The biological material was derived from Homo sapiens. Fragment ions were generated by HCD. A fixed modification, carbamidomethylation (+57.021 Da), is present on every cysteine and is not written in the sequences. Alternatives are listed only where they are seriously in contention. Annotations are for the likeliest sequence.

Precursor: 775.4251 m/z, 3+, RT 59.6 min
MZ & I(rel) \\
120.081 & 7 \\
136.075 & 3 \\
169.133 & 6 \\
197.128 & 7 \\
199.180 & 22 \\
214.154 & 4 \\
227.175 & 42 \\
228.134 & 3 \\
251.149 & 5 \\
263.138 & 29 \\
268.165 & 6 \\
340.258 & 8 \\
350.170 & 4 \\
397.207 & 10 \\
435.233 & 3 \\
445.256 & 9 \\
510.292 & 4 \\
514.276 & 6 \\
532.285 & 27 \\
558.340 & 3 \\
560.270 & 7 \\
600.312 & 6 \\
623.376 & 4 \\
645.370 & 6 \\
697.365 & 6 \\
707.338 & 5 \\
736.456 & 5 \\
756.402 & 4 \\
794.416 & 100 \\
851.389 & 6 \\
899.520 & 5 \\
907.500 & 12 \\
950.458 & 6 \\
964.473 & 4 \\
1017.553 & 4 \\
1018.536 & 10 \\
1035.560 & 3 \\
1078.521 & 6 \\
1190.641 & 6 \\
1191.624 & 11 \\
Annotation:
m/z 120.08: F immonium
m/z 136.08: Y immonium
m/z 169.13: internal-PV-CO
m/z 197.13: internal-PV
m/z 199.18: a2
m/z 227.18: b2
m/z 228.13: internal-VQ
m/z 251.15: internal-HL
m/z 263.14: y2
m/z 268.17: internal-PVA
m/z 340.26: b3
m/z 350.17: y3
m/z 397.21: internal-PVAE
m/z 435.23: internal-PHLS
m/z 445.26: internal-LPPH
m/z 532.29: internal-PPHLS
m/z 560.27: internal-PVAEY
m/z 600.31: y5
m/z 697.37: y6
m/z 707.34: internal-PVAEYF
m/z 736.46: b7
m/z 794.42: y7
m/z 899.52: b8
m/z 907.50: y8
m/z 1017.55: y9-H2O
m/z 1018.54: y9-NH3
m/z 1035.56: y9
m/z 1190.64: b11
ID: LLLPVAEYFSGVQLPPHLSPF
Reliability: 99%
Mods: none; Formula: C114H170N24O28; Calculated monoisotopic mass: 2323.2616 Da; Precursor error: -3.5 ppm; Matched intensity: 85%; Bond coverage: 12 of 20; Organism: Homo sapiens; Observed mass: 2323.253 Da